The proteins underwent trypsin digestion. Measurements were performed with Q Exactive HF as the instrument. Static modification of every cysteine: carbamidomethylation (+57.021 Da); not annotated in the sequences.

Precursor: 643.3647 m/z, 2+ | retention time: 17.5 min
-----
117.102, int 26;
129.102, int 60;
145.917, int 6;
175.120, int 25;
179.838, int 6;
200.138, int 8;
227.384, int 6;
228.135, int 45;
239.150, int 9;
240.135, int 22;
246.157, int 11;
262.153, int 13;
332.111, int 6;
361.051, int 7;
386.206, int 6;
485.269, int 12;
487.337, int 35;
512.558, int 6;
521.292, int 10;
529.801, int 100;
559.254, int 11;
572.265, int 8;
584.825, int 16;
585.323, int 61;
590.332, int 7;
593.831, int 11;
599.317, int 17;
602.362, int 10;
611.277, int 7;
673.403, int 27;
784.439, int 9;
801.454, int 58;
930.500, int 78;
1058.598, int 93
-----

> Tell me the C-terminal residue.
R, that is, arginine.

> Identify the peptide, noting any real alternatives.
VQKEQADKLAR
How sure: 99%

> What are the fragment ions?
175.120 y1+, 200.138 a2+, 228.135 b2+, 246.157 y2+, 386.206 internal QKE, 485.269 b4+, 487.337 y4+, 521.292 y9-NH3++, 529.801 y9++, 584.825 y10-H2O++, 585.323 y10-NH3++, 593.831 y10++, 602.362 y5+, 673.403 y6+, 784.439 y7-NH3+, 801.454 y7+, 930.500 y8+, 1058.598 y9+